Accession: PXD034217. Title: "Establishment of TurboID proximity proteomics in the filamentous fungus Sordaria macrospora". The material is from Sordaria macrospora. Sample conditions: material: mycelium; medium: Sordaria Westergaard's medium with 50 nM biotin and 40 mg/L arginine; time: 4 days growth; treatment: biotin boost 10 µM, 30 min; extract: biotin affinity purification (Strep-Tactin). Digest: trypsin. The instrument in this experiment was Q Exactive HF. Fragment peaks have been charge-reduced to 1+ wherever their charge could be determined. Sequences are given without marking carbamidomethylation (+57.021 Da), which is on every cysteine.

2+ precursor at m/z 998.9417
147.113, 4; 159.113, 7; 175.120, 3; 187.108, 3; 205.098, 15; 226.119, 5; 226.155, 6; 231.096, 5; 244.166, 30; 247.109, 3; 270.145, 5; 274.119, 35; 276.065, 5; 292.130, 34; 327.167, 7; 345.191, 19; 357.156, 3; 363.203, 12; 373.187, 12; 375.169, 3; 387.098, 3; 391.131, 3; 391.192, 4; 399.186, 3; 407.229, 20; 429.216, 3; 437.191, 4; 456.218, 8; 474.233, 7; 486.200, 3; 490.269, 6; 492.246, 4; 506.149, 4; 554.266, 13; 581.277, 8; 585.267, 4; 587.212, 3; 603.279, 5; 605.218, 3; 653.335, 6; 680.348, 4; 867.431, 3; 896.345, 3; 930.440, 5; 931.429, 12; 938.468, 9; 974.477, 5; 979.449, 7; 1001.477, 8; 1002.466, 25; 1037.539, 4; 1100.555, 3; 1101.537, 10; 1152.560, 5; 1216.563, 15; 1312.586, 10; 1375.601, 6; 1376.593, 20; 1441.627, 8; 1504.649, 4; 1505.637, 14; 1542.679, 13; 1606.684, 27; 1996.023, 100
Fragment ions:
  147.113 y(1) +K
  244.166 y(2) +P
  407.229 y(3) +Y
  554.266 y(4) +M(+15.99)
  653.335 y(5) +V
  931.429 y(7) +S(+27.99)Y
  1002.466 y(8) +A
  1101.537 y(9) +V
  1216.563 y(10) +D
  1376.593 y(11) +C
  1505.637 y(12) +E
  1606.684 y(13) +T
  205.098 b(2) +FG
  292.130 b(3) +S
  492.246 b(5) +VT
  896.345 b(8) +ECD
  226.155 y(2)-H2O
  490.269 y(4)-CH4SO
  867.431 y(7)-CH4SO
  938.468 y(8)-CH4SO
  1037.539 y(9)-CH4SO
  1152.560 y(10)-CH4SO
  1312.586 y(11)-CH4SO
  1441.627 y(12)-CH4SO
  1542.679 y(13)-CH4SO
  274.119 b(3)-H2O
  373.187 b(4)-H2O
  474.233 b(5)-H2O
  603.279 b(6)-H2O
  159.113 internal-SV-CO
  187.108 internal-SV
  276.065 internal-CD
  391.131 internal-TEC
Leading candidate: FGSVTECDVAS(+27.99)YVM(+15.99)YPK
Probability correct: 90%
Formula: C88H129N19O30S2
Calculated mass: 1995.8594 Da
Intensity explained: 61%
Bond coverage: 14 of 16
Protein: Pyruvate carboxylase (SMACR_05967, A0A8S8ZUM7)
Position in protein: 968-984
Protein's organism: Sordaria macrospora
Observed mass: 1995.869 Da
Order not fixed by the main ion series: F1-G2, S11-Y12